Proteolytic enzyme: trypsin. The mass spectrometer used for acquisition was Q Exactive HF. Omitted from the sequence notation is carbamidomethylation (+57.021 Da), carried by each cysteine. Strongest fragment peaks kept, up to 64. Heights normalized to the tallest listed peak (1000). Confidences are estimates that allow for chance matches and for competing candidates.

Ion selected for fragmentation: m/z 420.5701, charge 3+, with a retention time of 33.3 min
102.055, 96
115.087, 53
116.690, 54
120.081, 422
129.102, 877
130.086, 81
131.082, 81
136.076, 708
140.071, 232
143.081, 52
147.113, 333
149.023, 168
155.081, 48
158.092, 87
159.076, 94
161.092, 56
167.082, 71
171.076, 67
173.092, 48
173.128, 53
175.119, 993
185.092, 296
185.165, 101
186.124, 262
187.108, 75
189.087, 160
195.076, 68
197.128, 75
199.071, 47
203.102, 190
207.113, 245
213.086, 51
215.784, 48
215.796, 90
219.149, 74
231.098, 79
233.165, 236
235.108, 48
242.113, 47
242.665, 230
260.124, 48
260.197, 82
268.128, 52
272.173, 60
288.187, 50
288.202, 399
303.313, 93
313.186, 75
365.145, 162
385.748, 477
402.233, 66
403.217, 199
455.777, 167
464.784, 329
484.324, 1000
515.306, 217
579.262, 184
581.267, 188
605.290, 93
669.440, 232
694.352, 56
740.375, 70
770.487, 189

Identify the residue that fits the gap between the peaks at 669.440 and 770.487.
The step is 101.047; threonine (T) has residue mass 101.048 and matches it.

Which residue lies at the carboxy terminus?
It is arginine (R).

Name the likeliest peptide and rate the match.
ETTSATGKPVLR (99%)

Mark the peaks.
175.119 [y1], 288.202 [y2], 484.324 [y4], 242.665 [y4++], 669.440 [y6], 770.487 [y7], 385.748 [y7++], 464.784 [y9++], 515.306 [y10++], 231.098 [b2], 158.092 [y1-NH3], 455.777 [y9-H2O++], 213.086 [b2-H2O], 102.055 [a1], 203.102 [a2], 131.082 [int(SA-CO)], 155.081 [int(AT-H2O)], 159.076 [int(SA)], 161.092 [int(TS-CO)], 171.076 [int(TS-H2O)], 173.092 [int(AT)], 186.124 [int(GK)], 189.087 [int(TS)], 197.128 [int(PV)], 242.113 [int(TSA-H2O)], 260.124 [int(TSA)]

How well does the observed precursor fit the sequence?
Taking 420.5700 as the calculated m/z, the error equals +0.3 ppm.

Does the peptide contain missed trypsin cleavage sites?
Zero.

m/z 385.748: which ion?
The ion at m/z 385.748 is y7++, corresponding to the last 7 residues (TGKPVLR), charge 2+.

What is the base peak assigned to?
m/z 484.324 is identified as y4, representing the last 4 residues (PVLR), charge 1+.